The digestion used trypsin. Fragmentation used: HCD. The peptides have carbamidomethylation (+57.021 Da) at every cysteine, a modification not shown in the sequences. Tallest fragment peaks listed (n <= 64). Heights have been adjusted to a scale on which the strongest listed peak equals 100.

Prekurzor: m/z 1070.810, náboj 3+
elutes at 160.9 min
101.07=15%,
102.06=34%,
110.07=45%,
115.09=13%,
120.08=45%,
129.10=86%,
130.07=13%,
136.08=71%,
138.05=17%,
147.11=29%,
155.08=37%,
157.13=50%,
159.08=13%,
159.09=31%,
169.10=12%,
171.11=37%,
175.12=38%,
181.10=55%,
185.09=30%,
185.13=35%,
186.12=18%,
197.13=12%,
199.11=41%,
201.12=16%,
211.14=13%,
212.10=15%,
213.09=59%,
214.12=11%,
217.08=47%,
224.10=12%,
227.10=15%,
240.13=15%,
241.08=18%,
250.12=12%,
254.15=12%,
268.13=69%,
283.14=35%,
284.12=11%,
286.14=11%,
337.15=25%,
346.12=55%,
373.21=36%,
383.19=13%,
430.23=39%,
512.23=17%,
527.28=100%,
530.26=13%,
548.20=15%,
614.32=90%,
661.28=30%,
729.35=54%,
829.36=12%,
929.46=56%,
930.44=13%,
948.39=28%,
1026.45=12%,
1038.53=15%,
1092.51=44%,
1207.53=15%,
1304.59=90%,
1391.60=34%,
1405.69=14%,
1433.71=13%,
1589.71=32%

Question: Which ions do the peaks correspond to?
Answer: 147.11: y1 +K; 373.21: y3 +PE; 430.23: y4 +G; 527.28: y5 +P; 614.32: y6 +S; 729.35: y7 +D; 929.46: y9 +SL; 1092.51: y10 +Y; 1207.53: y11 +D; 1304.59: y12 +P; 1589.71: y15 +PTS; 185.13: b2 +AL; 530.26: b5 +SEE; 661.28: b6 +M; 948.39: b9 +ADT; 129.10: y1-H2O; 254.15: b3-H2O; 383.19: b4-H2O; 512.23: b5-H2O; 157.13: a2; 155.08: int(PG); 159.08: int(SA); 171.11: int(PT-CO); 181.10: int(PT-H2O); 185.09: int(SP); 199.11: int(PT); 201.12: int(LS); 213.09: int(PD); 217.08: int(SE); 227.10: int(PE); 268.13: int(SPT-H2O); 284.12: int(GPE); 286.14: int(SPT); 346.12: int(SEE); 102.06: Imm-E; 136.08: Imm-Y

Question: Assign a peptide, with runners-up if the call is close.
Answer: ALSEEMADTLEEGSASPTSPDYSLDSPGPEK (confident, 99%)

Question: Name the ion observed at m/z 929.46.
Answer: The ion observed at m/z 929.46 is y9. It represents the last 9 residues (SLDSPGPEK), charge 1+.

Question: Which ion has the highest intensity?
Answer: m/z 527.28 is labelled y5, which refers to the last 5 residues (PGPEK), charge 1+.

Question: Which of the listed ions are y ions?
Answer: y1, y3, y4, y5, y6, y7, y9, y10, y11, y12 and y15.

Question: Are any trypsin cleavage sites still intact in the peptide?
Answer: Zero missed sites.